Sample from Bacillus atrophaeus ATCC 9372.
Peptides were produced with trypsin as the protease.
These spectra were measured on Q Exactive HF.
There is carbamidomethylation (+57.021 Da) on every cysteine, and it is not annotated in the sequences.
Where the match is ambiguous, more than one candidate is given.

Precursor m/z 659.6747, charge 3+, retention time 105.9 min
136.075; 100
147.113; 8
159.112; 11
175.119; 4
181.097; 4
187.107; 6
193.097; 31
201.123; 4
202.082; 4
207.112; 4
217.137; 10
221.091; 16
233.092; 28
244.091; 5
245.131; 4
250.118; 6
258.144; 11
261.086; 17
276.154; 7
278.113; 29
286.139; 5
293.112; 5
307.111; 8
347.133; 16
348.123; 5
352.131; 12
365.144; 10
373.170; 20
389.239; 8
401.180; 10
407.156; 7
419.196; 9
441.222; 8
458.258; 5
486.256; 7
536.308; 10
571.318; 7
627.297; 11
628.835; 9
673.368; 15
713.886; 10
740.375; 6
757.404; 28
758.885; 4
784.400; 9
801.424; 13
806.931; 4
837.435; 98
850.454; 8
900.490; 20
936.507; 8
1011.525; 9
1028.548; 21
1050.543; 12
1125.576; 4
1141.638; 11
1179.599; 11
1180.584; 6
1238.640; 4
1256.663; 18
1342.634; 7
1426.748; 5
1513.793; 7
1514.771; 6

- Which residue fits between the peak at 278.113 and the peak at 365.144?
  They sit 87.031 apart, and that matches serine (S) (residue mass 87.032).

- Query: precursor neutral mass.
  1976.002 Da, from (m/z − 1.00728) × 3.

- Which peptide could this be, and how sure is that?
  YNSVSGLDIQVQHFLEK
P(correct): 0.99

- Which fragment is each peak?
  imm. Y 136.075
y1 147.113
internal SV-CO 159.112
internal SV 187.107
internal NS 202.082
a2 250.118
y2-H2O 258.144
b2-NH3 261.086
y2 276.154
b2 278.113
internal GLD 286.139
b3-H2O 347.133
b3-NH3 348.123
b3 365.144
internal SGLD 373.170
y3 389.239
y4 536.308
y9²⁺ 571.318
y10²⁺ 628.835
y5 673.368
y12²⁺ 713.886
y13²⁺ 757.404
y6-NH3 784.400
y6 801.424
y14²⁺ 806.931
y15²⁺ 850.454
y7 900.490
y8-NH3 1011.525
y8 1028.548
y9 1141.638
y10-H2O 1238.640
y10 1256.663
y13 1513.793
Likely also present: GYMLTAYENVPLWHER, charge 3, m/z 660.32; its peaks: y1 175.119, b2 221.091, b3 352.131, y3 441.222, y4 627.297, y6 837.435, y7 936.507, y8 1050.543